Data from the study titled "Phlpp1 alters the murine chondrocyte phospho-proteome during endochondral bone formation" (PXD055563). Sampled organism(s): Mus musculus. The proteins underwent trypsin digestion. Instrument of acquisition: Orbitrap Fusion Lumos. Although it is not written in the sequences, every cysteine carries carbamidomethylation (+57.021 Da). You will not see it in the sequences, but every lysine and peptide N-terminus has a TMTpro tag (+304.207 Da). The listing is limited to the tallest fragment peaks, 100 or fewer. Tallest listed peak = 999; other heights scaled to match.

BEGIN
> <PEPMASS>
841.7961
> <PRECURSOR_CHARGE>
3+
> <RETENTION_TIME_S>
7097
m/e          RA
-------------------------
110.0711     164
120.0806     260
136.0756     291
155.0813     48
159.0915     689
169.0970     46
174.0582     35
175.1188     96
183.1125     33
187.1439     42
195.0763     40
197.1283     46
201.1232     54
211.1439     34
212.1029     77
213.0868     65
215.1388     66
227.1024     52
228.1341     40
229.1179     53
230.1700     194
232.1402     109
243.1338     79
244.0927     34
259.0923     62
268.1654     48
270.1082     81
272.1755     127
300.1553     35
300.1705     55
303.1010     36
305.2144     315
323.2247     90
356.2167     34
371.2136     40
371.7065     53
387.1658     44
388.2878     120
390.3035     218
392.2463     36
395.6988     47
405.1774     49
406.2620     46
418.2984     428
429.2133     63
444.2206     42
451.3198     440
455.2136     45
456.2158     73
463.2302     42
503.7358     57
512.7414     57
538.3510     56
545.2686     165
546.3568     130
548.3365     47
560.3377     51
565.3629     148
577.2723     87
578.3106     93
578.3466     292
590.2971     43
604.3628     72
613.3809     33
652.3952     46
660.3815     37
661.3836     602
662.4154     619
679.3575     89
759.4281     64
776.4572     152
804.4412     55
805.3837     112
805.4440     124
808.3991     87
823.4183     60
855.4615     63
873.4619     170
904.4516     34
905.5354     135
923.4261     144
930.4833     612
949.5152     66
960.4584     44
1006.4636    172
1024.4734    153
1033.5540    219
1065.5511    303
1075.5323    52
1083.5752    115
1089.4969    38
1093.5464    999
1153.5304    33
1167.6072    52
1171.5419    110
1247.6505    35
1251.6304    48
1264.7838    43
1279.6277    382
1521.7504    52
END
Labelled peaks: y1 +K 451.3198; y2 +N 565.3629; y3 +P 662.4154; y4 +N 776.4572; b1 +I 418.2984; b2 +Q 546.3568; b3 +D 661.3836; b5 +PD 873.4619; b6 +G 930.4833; b7 +Y 1093.5464; b8 +W 1279.6277; b10 +IE 1521.7504; y2-NH3 548.3365; y4-NH3 759.4281; b7-H2O 1075.5323; a1 390.3035; a7 1065.5511; a8 1251.6304; internal-NP 212.1029; internal-DP 213.0868; internal-IE-CO 215.1388; internal-LN 228.1341; internal-IE 243.1338; internal-QD 244.0927; internal-PDG 270.1082; internal-WI-CO 272.1755; internal-WI 300.1705; internal-IEI 356.2167; internal-WIE 429.2133; internal-YWI 463.2302; imm. Y 136.0756; imm. W 159.0915; intact tag 305.2144
Best hit: IQDPDGYWIEILNPNK
Conf.: 0.99
Alternative assignments: nothing close
Modifications: only the fixed ones
Formula: C104[13C]14H181N23[15N]4O33
Share of listed intensity explained: 59%
Backbone bonds with an ion: 12 of 15
Species: Mus musculus
Residues whose order the peaks leave open: P4-D5, I9-E10